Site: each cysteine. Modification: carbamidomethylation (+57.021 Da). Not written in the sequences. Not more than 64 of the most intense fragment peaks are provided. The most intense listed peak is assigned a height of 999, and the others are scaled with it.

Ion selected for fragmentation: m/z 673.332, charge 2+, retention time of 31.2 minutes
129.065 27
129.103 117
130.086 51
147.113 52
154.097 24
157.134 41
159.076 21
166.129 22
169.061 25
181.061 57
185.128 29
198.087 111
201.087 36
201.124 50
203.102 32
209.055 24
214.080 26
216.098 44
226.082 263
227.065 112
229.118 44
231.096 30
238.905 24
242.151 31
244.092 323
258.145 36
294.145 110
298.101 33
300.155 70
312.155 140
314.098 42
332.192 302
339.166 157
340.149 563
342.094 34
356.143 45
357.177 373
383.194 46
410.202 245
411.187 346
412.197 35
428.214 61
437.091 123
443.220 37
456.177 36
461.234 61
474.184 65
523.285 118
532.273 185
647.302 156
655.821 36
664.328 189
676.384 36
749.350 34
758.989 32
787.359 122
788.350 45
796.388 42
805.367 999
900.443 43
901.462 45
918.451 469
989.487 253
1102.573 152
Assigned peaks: y1 +K (147.113); y3 +GQ (332.192); y4 +E (461.234); y5 +A (532.273); y6 +D (647.302); y8 +GT (805.367); y9 +L (918.451); y10 +A (989.487); y11 +L (1102.573); b2 +QD (244.092); b3 +L (357.177); b4 +A (428.214); y1-H2O (129.103); y1-NH3 (130.086); y2-NH3 (258.145); y4-H2O (443.220); y8-H2O (787.359); y9-H2O (900.443); b2-H2O (226.082); b2-NH3 (227.065); b3-H2O (339.166); b3-NH3 (340.149); b4-H2O (410.202); b4-NH3 (411.187); b5-H2O (523.285); b8-H2O (796.388); a2 (216.098); precursor-H2O²⁺ (664.328); int(LA-CO) (157.134); int(GT) (159.076); int(LA) (185.128); int(AE) (201.087); int(DL-CO) (201.124); int(DL) (229.118); int(ALG) (242.151); int(DLA) (300.155)
Putative peptide: QDLALGTDAEGQK
How sure: confident, 99%
Other contenders: none
Calculated monoisotopic mass: 1344.6521 Da
Bonds covered: 9 of 12
Protein's organism: Homo sapiens
Observed mass: 1344.649 Da
Residues the ladder does not order: Q1-D2, G6-T7, G11-Q12

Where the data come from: Origin (species): Homo sapiens. Fragment ions were generated by HCD.